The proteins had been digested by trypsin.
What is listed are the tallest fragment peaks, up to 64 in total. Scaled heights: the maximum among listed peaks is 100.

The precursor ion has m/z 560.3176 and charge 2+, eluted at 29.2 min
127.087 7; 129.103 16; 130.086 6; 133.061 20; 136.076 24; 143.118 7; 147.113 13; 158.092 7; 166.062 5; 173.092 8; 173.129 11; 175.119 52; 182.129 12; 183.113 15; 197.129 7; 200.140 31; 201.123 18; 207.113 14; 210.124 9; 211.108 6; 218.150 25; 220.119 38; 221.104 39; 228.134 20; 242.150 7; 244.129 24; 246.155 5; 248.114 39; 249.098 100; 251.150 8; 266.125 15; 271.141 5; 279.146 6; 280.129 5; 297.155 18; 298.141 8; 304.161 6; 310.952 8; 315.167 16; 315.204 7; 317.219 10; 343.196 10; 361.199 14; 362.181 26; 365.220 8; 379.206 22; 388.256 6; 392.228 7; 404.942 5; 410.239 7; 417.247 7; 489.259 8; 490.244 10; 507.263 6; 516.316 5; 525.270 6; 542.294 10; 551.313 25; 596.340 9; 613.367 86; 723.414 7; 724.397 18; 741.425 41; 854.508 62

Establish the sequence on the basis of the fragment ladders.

For the precursor at m/z 560.3176 in charge state 2+, the neutral mass is 1118.621 Da.

Reading the y ions from the C-terminus, with water plus a proton (19.018) as the start:
y1 175.119: +156.101 = R
y2 304.161: +129.042 = E
y3 417.247: +113.086 = L/I
y4 516.316: +99.069 = V
y5 613.367: +97.051 = P
y6 741.425: +128.058 = Q
y7 854.508: +113.083 = L/I
Final y -> MH+: 265.12 = perhaps H + Q (order unknown)

Here is the b series, read from the N-terminus and starting from a proton (1.007):
b2 266.125: +265.118 = perhaps H + Q (order unknown)
b3 379.206: +113.081 = L/I
b4 507.263: +128.057 = Q

Result: [265.118]LQPVLER, incomplete where a mass is shown. Each L may be isoleucine.

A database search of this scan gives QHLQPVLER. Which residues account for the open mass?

265.118 Da is QH, whose residues add up to 265.117.
Peptide mass: 1118.620 Da (calculated).

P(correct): 99%
Annotated peaks: 249.098 [b2-NH3]; 613.367 [y5]; 854.508 [y7]; 175.119 [y1]; 741.425 [y6]; 248.114 [b2-H2O]; 362.181 [b3-NH3]; 551.313 [precursor-H2O 2+]; 379.206 [b3]; 724.397 [y6-NH3]; 266.125 [b2]; 361.199 [b3-H2O]; 490.244 [b4-NH3]; 343.196 [b6-H2O 2+]; 596.340 [y5-NH3]; 251.150 [int. HL]; 489.259 [b4-H2O]; 723.414 [y6-H2O]; 197.129 [int. PV]; 158.092 [y1-NH3]; 242.150 [int. LQ]; 417.247 [y3]; 304.161 [y2]; 507.263 [b4]; 516.316 [y4]